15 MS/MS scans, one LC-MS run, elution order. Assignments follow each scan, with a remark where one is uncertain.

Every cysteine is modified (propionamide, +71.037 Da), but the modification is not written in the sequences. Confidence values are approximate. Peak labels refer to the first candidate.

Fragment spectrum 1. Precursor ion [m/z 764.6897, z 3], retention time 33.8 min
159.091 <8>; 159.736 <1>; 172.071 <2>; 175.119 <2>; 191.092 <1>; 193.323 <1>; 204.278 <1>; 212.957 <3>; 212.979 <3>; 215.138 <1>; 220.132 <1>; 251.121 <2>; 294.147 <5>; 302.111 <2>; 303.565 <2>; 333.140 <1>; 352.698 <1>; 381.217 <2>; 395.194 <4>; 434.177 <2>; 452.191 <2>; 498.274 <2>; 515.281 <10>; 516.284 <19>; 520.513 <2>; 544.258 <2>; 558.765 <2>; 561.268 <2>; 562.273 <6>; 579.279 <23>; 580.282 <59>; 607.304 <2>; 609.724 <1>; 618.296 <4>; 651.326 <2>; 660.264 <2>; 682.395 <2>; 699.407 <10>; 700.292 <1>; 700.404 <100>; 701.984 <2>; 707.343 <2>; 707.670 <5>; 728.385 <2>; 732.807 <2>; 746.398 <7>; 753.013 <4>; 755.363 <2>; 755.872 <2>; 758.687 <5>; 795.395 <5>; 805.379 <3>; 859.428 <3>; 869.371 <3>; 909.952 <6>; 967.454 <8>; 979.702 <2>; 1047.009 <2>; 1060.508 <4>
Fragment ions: 159.091 is imm(W), 172.071 is b2, 175.119 is y1, 352.698 is y5++, 707.343 is y16+++, 758.687 is prec-NH3+++, 795.395 is y12++, 859.428 is y13++, 909.952 is y14++, 967.454 is y15++, 1060.508 is y16++
What it could be:
1) GNWDTQFNKEHTEERPFR picked at isotope +1, probability 90%

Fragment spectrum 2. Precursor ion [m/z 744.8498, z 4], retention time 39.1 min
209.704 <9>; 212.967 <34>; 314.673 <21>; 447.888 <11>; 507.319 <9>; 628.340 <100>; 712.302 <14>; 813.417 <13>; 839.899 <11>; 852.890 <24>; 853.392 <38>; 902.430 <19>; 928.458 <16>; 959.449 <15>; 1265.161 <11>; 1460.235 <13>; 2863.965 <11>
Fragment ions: 314.673 is y5++, 628.340 is y5, 813.417 is y7, 852.890 is b16++, 853.392 is b24+++, 902.430 is b17++, 928.458 is y8, 959.449 is b18++
What it could be:
1) STEACHNVGLLAHDGQVNEDGQPNLER picked at isotope +2, probability 90%

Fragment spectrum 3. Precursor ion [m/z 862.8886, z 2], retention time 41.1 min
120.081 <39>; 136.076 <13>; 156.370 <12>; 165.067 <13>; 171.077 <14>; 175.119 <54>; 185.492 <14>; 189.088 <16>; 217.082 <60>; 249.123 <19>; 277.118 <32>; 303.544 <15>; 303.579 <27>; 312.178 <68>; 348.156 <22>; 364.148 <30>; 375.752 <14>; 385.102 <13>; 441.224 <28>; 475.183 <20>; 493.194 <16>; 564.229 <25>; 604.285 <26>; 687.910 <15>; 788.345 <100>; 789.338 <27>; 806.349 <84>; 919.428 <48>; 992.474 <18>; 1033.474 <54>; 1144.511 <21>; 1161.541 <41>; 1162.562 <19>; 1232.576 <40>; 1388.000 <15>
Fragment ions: 120.081 is imm(F), 136.076 is imm(Y), 175.119 is y1, 189.088 is a2, 217.082 is b2, 249.123 is EF-CO internal, 277.118 is EF internal, 312.178 is y2, 348.156 is FEA internal, 364.148 is b3, 441.224 is y3, 475.183 is b4-H2O, 493.194 is b4, 564.229 is b5, 604.285 is y4, 788.345 is y5-H2O, 789.338 is y5-NH3, 806.349 is y5, 919.428 is b8, 1033.474 is y7, 1144.511 is y8-NH3, 1161.541 is y8, 1232.576 is y9
What it could be:
1) SEFEAQNIW(ox)YEHR, probability 90%

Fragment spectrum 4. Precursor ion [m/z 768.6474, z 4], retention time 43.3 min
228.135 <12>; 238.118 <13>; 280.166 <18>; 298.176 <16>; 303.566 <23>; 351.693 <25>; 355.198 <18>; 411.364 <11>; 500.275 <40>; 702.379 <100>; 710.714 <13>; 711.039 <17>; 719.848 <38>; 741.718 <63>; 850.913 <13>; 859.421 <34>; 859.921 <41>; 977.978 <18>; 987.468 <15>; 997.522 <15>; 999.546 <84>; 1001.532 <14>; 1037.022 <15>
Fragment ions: 280.166 is PSL-H2O internal, 298.176 is PSL internal, 351.693 is y8++, 355.198 is VPSA internal, 500.275 is y11++, 702.379 is y8, 850.913 is b15-NH3++, 859.421 is b15++, 859.921 is b15++ 13C, 977.978 is b18-H2O++, 999.546 is y11
What it could be:
1) SVFKQNEKEEPQSSVPSAVPSLPAGSGVSK picked at isotope +1, probability 40%
2) SVFKQN(deam)EKEEPQSSVPSAVPSLPAGSGVSK, probability 15%
Deamidation and a 13C precursor both add about 1 Da.

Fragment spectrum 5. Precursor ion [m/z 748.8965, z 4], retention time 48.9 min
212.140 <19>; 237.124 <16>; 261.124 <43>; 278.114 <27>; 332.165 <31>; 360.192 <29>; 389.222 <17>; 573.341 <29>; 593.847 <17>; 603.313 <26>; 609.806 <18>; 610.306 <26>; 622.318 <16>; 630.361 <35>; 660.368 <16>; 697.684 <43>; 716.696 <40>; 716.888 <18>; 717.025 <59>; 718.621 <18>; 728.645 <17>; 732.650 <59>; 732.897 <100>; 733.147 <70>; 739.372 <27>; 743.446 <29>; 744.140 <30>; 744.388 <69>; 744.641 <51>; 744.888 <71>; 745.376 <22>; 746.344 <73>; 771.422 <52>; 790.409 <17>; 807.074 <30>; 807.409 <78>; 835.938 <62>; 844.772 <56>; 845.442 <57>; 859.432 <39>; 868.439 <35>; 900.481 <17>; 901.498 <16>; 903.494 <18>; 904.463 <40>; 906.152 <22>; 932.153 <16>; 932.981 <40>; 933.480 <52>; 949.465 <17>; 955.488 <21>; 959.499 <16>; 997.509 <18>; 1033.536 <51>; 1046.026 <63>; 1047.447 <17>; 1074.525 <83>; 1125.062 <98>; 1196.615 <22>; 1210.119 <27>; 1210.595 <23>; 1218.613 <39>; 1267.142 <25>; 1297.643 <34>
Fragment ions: 212.140 is b2-CH4SO, 261.124 is M(ox)L internal, 332.165 is M(ox)LA internal, 389.222 is b3, 573.341 is b5, 603.313 is y16+++, 622.318 is y17+++, 630.361 is b6, 660.368 is y6, 697.684 is y19+++, 716.696 is y20+++, 717.025 is y20+++ 13C, 743.446 is b7, 744.140 is prec-H2O++++, 744.388 is prec-NH3++++, 744.641 is prec-NH3++++ 13C, 744.888 is prec-NH3++++ 13C2, 771.422 is y14++, 807.074 is y23+++, 807.409 is y23+++ 13C, 835.938 is y15++, 844.772 is b24+++, 868.439 is b25+++, 904.463 is y16++, 906.152 is y26+++, 932.981 is y17++, 933.480 is y17++ 13C, 959.499 is y9, 997.509 is y18++, 1046.026 is y19++, 1074.525 is y20++, 1125.062 is y21++, 1210.119 is y23++
What it could be:
1) KM(ox)LALGITGPEGHELSRPEAVEAEATLR picked at isotope +1, probability 98%

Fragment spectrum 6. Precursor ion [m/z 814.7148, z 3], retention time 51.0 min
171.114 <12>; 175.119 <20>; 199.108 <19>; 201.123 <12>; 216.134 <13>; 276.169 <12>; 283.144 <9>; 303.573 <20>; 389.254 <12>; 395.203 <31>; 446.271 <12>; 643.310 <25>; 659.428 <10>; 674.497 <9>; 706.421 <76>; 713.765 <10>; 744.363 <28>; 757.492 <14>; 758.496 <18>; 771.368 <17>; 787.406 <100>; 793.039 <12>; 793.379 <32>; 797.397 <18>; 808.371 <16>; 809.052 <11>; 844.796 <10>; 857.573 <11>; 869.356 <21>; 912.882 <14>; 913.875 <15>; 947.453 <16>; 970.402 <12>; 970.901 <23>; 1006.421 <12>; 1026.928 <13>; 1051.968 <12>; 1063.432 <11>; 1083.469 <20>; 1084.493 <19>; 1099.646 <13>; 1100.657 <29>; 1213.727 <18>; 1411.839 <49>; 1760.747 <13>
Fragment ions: 175.119 is y1, 276.169 is b2, 389.254 is b3, 395.203 is y3, 793.039 is prec-CH4SO+++, 793.379 is prec-CH4SO+++ 13C, 808.371 is prec-H2O+++, 869.356 is y7, 912.882 is y16++, 970.402 is y17++, 970.901 is y17++ 13C, 1006.421 is y8, 1026.928 is y18++, 1063.432 is y9, 1083.469 is y19++
What it could be:
1) KFLLDGDEVIM(ox)TGHCQGDGYR picked at isotope +1, probability 90%

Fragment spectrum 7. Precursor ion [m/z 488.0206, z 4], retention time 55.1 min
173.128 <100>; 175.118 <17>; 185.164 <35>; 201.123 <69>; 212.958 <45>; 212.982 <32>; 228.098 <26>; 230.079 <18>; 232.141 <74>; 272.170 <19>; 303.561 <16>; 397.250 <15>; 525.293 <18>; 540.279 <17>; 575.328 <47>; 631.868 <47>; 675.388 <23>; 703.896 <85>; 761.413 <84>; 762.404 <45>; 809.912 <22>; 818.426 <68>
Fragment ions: 173.128 is a2, 175.118 is y1, 201.123 is b2, 230.079 is NN(deam) internal, 232.141 is y2, 575.328 is y10++, 631.868 is y11++, 703.896 is y13++, 761.413 is y14++, 809.912 is y15-NH3++, 818.426 is y15++
What it could be:
1) LSLNN(deam)GSITHLVVRPDGR, probability 95%

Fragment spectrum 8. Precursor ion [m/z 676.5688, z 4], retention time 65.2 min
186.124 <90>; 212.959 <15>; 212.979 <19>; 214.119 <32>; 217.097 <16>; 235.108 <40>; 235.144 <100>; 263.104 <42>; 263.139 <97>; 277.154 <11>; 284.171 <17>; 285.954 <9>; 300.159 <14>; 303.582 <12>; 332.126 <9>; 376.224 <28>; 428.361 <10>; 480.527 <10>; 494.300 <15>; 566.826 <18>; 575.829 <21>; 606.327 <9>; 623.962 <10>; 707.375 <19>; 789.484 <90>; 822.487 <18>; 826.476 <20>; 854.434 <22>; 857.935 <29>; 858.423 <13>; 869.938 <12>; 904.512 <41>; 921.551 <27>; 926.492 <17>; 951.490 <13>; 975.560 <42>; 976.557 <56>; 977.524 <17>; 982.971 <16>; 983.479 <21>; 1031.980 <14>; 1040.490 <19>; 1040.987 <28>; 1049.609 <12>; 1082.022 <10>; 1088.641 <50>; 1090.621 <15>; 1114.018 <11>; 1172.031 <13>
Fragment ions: 186.124 is a2, 214.119 is b2, 284.171 is y2, 826.476 is y7, 857.935 is y14++, 921.551 is y8-H2O, 982.971 is y16++, 983.479 is y16++ 13C, 1031.980 is y17-NH3++, 1040.490 is y17++, 1040.987 is y17++ 13C, 1082.022 is y18-CH4SO++, 1114.018 is y18++
What it could be:
1) NVFDFDSYNNDM(ox)REILTNTLHK picked at isotope +1, probability 90%

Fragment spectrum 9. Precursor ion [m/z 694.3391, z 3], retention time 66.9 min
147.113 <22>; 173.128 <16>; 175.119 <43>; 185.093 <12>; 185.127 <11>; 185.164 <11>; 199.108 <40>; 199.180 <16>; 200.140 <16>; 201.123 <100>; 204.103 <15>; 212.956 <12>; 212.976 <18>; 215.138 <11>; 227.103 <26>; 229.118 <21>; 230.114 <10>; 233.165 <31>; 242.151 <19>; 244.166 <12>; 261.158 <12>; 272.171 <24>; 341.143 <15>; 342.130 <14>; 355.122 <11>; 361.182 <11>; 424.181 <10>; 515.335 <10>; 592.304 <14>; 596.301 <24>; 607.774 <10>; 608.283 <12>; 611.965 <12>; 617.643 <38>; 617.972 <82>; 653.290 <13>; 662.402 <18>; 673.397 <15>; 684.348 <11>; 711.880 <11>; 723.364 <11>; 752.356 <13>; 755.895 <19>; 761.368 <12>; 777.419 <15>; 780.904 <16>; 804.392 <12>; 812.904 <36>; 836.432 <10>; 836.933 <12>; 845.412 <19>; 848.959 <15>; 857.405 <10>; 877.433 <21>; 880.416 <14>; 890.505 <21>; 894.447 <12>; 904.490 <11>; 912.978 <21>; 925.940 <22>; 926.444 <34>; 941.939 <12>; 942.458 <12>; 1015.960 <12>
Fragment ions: 175.119 is y1, 201.123 is a2, 229.118 is b2, 342.130 is PED internal, 515.335 is y4, 662.402 is y5, 711.880 is y12++, 777.419 is y6, 780.904 is y14-CH4SO++, 804.392 is y14-NH3++, 812.904 is y14++, 877.433 is y15++, 890.505 is y7, 925.940 is y16++, 926.444 is y16++ 13C
What it could be:
1) DIPEDSADM(ox)AKLDFNLIR picked at isotope +2, probability 99%

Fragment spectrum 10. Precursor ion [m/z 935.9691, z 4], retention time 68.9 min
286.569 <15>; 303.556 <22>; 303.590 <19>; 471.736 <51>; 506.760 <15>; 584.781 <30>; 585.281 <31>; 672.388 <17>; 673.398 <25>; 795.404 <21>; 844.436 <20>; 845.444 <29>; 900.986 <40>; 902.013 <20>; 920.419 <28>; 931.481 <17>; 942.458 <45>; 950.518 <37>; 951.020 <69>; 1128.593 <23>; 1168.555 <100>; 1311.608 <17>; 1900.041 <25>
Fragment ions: 471.736 is y8++, 584.781 is y10++, 585.281 is y10++ 13C, 844.436 is b15++, 900.986 is b16++, 920.419 is y16++, 942.458 is y8, 950.518 is b17++, 951.020 is b17++ 13C, 1128.593 is b21++, 1168.555 is y10, 1900.041 is b17
What it could be:
1) MVIIDHGLQTLTHEVIVPN(deam)SGWEPEPNEDSKPR picked at isotope +2, probability 55%
2) MVIIDHGLQTLTHEVIVPNSGWEPEPNEDSKPR picked at isotope +3, probability 5%
Deamidation and a 13C precursor both add about 1 Da.

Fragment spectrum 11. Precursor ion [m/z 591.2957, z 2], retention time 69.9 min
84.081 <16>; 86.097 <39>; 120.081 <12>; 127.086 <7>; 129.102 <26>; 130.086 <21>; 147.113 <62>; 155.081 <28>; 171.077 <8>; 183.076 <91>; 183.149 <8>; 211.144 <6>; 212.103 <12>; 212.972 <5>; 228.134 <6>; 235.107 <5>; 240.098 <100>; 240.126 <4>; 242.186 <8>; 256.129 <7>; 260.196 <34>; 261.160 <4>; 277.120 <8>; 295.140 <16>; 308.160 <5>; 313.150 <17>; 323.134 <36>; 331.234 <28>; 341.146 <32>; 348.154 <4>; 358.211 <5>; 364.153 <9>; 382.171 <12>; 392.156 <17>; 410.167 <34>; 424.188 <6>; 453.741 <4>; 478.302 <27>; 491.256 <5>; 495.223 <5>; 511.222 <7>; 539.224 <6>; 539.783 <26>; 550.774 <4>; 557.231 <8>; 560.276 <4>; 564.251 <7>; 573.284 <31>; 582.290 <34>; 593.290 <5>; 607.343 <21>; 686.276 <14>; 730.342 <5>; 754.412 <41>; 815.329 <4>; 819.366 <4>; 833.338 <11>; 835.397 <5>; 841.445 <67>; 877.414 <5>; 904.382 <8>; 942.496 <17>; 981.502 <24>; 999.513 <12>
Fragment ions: 84.081 is imm(K-NH3), 86.097 is imm(L/I), 120.081 is imm(F), 129.102 is y1-H2O, 130.086 is y1-NH3, 147.113 is y1, 155.081 is a2, 183.076 is b2, 212.103 is a3, 235.107 is SF internal, 240.098 is b3, 242.186 is y2-H2O, 256.129 is PGT internal, 260.196 is y2, 277.120 is FE internal, 313.150 is a4, 323.134 is b4-H2O, 331.234 is y3, 341.146 is b4, 348.154 is EFA internal, 364.153 is SFE internal, 410.167 is b5-H2O, 424.188 is FEF internal, 478.302 is y4, 491.256 is y9-H2O++, 495.223 is FEFA internal, 511.222 is SFEF internal, 539.783 is y10-H2O++, 557.231 is b6-H2O, 582.290 is prec-H2O++, 607.343 is y5, 686.276 is b7-H2O, 754.412 is y6, 833.338 is b8-H2O, 841.445 is y7, 904.382 is b9-H2O, 942.496 is y8, 981.502 is y9-H2O, 999.513 is y9
What it could be:
1) (fo)-GPGTSFEFALK, probability 90%

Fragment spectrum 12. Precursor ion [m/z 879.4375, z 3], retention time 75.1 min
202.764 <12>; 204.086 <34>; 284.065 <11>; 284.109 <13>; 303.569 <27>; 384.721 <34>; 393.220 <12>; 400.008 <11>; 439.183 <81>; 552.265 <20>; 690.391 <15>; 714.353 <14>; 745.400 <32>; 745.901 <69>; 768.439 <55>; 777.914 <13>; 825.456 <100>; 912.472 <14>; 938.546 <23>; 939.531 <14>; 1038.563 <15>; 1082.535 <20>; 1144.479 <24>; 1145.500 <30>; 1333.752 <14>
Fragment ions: 384.721 is y7++, 439.183 is PPED internal, 552.265 is PPEDL internal, 745.400 is y14++, 745.901 is y14++ 13C, 768.439 is y7, 825.456 is y8, 938.546 is y9, 1144.479 is b11
What it could be:
1) ELGEGEETDLAPPEDLLGPPQALSR picked at isotope +3, probability 60%

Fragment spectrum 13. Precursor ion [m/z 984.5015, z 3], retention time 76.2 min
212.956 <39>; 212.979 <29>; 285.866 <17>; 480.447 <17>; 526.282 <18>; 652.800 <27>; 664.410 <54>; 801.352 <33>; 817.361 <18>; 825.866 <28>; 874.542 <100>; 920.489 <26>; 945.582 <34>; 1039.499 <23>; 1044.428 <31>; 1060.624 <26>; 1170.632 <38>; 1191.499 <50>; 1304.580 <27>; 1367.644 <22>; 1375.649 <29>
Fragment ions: 652.800 is b11++, 664.410 is y6, 801.352 is b7, 817.361 is b14-NH3++, 825.866 is b14++, 874.542 is y8, 945.582 is y9, 1044.428 is b9, 1170.632 is y11-NH3, 1191.499 is b10, 1304.580 is b11, 1375.649 is b12
What it could be:
1) DFSSHQVNEFLAQM(ox)LQNAPLPLGHIK picked at isotope +1, probability 80%
2) DFSSHQVNEFLAQM(ox)LQN(deam)APLPLGHIK, probability 10%
Deamidation and a 13C precursor both add about 1 Da.

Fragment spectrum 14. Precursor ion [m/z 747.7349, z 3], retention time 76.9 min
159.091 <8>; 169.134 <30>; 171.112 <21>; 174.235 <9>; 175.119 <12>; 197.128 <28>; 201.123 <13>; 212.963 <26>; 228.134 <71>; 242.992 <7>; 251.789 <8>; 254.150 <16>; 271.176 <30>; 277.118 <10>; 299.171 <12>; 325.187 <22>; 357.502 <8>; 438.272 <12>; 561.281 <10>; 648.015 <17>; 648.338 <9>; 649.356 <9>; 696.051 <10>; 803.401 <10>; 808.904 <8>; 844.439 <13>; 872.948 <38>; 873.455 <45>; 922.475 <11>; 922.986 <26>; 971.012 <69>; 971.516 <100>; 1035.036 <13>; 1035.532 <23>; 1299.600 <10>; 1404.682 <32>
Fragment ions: 159.091 is imm(W), 169.134 is PV-CO internal, 171.112 is b2, 175.119 is y1, 197.128 is PV internal, 228.134 is b3, 254.150 is PVG internal, 271.176 is a4, 299.171 is b4, 325.187 is GAPV internal, 438.272 is PVGAL internal, 561.281 is y4, 803.401 is y6, 844.439 is y15++, 872.948 is y16++, 873.455 is y16++ 13C, 922.475 is y17++, 971.012 is y18++, 971.516 is y18++ 13C, 1035.036 is y20++, 1035.532 is y20++ 13C, 1404.682 is y12
What it could be:
1) GLGAPVGALVGGPKDFIEEAWR picked at isotope +2, probability 90%

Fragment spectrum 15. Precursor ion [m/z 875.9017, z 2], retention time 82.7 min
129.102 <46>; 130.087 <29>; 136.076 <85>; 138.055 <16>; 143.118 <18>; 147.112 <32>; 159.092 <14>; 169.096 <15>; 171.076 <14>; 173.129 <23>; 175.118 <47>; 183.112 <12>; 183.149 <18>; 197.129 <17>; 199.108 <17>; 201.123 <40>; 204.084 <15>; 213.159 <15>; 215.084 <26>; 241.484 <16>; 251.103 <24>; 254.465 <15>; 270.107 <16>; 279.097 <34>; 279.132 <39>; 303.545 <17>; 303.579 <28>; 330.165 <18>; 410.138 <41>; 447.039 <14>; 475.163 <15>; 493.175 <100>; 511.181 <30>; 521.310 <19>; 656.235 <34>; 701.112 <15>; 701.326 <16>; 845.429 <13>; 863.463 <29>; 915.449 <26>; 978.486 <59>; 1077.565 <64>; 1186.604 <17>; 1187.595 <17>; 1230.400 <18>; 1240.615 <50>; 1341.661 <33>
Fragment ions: 129.102 is y1-H2O, 130.087 is y1-NH3, 136.076 is imm(Y), 147.112 is y1, 251.103 is a2, 279.097 is b2, 410.138 is b3, 493.175 is b4-H2O, 511.181 is b4, 521.310 is y4, 656.235 is b5-H2O, 863.463 is y7, 978.486 is y8, 1077.565 is y9, 1240.615 is y10, 1341.661 is y11
What it could be:
1) (fo)-SYMTYVDNIDNFLK, probability 85%

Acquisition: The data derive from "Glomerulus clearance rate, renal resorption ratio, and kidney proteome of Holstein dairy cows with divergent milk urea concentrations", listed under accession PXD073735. Species: Bos taurus. Sample details: strain: German Holstein; material: kidney cortex and medulla; medium: total mixed ration, 15% crude protein. Peptides were produced with trypsin as the protease. Instrument = Q Exactive HF.